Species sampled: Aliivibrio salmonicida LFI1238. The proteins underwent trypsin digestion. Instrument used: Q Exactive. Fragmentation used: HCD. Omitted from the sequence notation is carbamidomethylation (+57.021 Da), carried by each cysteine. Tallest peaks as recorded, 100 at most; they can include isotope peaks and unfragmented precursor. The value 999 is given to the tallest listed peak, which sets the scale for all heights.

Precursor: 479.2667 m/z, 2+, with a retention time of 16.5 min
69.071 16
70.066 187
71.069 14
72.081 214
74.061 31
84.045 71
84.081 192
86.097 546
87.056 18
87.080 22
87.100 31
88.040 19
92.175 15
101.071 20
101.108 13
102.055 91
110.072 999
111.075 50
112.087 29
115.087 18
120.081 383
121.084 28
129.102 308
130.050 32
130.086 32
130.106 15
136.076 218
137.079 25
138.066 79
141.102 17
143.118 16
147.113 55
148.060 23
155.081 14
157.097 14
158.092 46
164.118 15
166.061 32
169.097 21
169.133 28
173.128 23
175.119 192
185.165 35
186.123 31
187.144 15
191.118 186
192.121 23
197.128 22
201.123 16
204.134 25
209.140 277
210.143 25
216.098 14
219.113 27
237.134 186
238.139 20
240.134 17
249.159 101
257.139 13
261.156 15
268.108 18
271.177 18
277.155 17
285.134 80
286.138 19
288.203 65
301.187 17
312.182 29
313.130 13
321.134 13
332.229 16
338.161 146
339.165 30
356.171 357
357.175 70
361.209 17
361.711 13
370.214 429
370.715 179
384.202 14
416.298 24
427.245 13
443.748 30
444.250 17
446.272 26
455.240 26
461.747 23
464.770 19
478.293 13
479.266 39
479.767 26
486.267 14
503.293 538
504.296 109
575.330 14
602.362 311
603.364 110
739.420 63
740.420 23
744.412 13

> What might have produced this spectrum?
AFHVGGTIR (0.99)

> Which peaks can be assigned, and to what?
y1 (175.119), y2 (288.203), y4 (446.272), y5 (503.293), y6 (602.362), y7 (739.420), y7 2+ (370.214), y8 2+ (443.748), b2 (219.113), b3 (356.171), b4 (455.240), y1-NH3 (158.092), y2-NH3 (271.177), y5-NH3 (486.267), y7-H2O 2+ (361.209), b3-H2O (338.161), a2 (191.118), a4 (427.245), precursor 2+ (479.266), internal VG-CO (129.102), internal VG (157.097), internal HV-CO (209.140), internal GGT (216.098), internal HV (237.134), internal FH-CO (257.139), internal FH (285.134), internal FHV (384.202), V immonium (72.081), T immonium (74.061), L/I immonium (86.097), H immonium (110.072), R-NH3 immonium (112.087), F immonium (120.081), L/I immonium 13C (87.100), H immonium 13C (111.075), F immonium 13C (121.084), internal VG-CO 13C (130.106), a2 13C (192.121), internal HV-CO 13C (210.143), internal HV 13C (238.139), internal FH 13C (286.138), b3-H2O 13C (339.165), b3 13C (357.175), y7-H2O 2+ 13C (361.711), y7 2+ 13C (370.715), y8 2+ 13C (444.250), precursor 2+ 13C (479.767), y5 13C (504.296), y6 13C (603.364), y7 13C (740.420)

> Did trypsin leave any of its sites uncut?
No.